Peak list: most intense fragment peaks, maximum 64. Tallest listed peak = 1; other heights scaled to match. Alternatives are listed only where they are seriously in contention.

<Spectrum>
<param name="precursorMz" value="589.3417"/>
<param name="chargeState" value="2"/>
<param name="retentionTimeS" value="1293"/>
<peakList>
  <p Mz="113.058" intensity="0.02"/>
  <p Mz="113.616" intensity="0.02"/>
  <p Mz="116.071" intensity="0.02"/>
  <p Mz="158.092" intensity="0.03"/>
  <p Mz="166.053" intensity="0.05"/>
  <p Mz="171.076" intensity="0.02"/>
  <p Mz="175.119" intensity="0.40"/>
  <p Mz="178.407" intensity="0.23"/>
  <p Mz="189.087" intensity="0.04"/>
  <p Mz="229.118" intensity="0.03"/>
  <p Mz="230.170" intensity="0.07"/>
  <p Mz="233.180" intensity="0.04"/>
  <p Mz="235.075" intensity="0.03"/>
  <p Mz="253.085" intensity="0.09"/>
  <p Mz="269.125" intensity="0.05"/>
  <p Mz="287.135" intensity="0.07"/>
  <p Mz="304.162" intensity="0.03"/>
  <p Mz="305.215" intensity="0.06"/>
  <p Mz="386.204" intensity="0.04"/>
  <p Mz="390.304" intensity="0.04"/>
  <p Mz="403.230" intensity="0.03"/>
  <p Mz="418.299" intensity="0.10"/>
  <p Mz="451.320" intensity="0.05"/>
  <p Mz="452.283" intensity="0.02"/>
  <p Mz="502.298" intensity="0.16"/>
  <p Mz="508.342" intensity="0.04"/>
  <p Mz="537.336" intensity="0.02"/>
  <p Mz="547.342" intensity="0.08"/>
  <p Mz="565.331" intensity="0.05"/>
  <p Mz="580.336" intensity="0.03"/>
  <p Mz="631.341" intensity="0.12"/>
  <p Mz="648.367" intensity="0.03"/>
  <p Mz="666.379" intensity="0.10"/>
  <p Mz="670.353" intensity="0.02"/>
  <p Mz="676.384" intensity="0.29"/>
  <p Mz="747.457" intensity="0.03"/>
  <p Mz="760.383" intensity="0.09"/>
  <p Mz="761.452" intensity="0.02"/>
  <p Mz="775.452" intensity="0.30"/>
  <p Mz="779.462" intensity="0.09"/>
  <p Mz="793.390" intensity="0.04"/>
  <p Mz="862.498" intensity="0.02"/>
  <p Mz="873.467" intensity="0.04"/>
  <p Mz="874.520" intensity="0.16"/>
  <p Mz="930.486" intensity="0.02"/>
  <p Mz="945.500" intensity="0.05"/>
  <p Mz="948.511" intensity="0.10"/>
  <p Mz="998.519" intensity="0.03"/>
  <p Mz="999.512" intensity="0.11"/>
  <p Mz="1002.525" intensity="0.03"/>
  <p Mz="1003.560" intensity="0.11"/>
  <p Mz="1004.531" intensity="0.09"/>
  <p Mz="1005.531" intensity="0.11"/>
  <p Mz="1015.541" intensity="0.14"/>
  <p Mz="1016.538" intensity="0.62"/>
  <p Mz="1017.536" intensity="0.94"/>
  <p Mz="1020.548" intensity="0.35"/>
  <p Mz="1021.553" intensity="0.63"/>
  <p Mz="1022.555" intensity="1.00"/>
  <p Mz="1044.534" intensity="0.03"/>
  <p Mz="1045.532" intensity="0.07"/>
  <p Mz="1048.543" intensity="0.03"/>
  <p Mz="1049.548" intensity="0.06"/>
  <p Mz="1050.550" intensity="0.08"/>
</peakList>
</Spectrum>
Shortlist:
  [TMTpro]-LEEVVER	90%
  [TMTpro]-IEEVVER	10%
I/L variants: identical fragment masses.
Theoretical neutral mass: 1176.6675 Da
Precursor error: +1.1 ppm
Bonds covered: 6 of 6
Measured neutral mass: 1176.669 Da
Order taken from the database: none
Explained peaks (best match):
- 158.092: y1-NH3
- 175.119: y1
- 287.135: y2-NH3
- 304.162: y2
- 305.215: intact tag
- 386.204: y3-NH3
- 390.304: a1
- 403.230: y3
- 418.299: b1
- 502.298: y4
- 547.342: b2
- 580.336: precursor-H2O++
- 631.341: y5
- 676.384: b3
- 747.457: a4
- 760.383: y6
- 775.452: b4
- 874.520: b5
- 1003.560: b6

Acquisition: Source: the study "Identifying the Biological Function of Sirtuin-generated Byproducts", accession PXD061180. Biological source: Homo sapiens. Sample conditions: strain: HCT116; material: cell lysate; extract: soluble fraction after 48-58 °C heat gradient; multiplexed treatments: water control, O-acetyl-ADP-ribose, ADP-ribose, nicotinamide, NAD, AMP (1 mM each). Digestion enzyme: trypsin. The peptide ions were fragmented by HCD; the mass spectrometer was Orbitrap Fusion Lumos.